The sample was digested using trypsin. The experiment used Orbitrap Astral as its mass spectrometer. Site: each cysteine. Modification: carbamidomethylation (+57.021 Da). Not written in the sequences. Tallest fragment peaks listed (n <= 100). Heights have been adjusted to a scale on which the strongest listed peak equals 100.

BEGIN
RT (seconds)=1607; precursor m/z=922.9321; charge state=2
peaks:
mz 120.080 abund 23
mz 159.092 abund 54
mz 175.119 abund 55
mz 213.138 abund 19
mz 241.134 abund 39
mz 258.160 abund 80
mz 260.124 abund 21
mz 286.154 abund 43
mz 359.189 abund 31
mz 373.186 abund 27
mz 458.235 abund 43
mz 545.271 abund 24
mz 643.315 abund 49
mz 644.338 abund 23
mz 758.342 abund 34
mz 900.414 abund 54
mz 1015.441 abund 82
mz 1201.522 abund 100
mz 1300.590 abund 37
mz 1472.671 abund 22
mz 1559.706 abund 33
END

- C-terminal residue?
  Arginine, symbol R.

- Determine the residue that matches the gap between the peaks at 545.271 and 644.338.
  Gap: 99.067 | Match: valine (V) | Residue mass: 99.068

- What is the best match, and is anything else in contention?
    WVSTAVWDAADANPADR (confidence 99%)

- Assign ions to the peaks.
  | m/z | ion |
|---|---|
| 1201.522 | y11 |
| 1015.441 | y10 |
| 258.160 | a2 |
| 175.119 | y1 |
| 159.092 | W immonium |
| 900.414 | y9 |
| 643.315 | y6 |
| 458.235 | y4 |
| 286.154 | b2 |
| 1300.590 | y12 |
| 758.342 | y7 |
| 1559.706 | y15 |
| 359.189 | internal VSTA |
| 373.186 | b3 |
| 545.271 | b5 |
| 644.338 | b6 |
| 1472.671 | y14 |
| 260.124 | internal STA |

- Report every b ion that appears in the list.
  b2, b3, b5 and b6.

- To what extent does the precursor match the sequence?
  Calculated m/z 922.9317 implies an error of +0.4 ppm.

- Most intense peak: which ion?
  m/z 1201.522 represents y11, namely the last 11 residues (WDAADANPADR), charge 1+.

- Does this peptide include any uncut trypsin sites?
  Missed cleavages: none.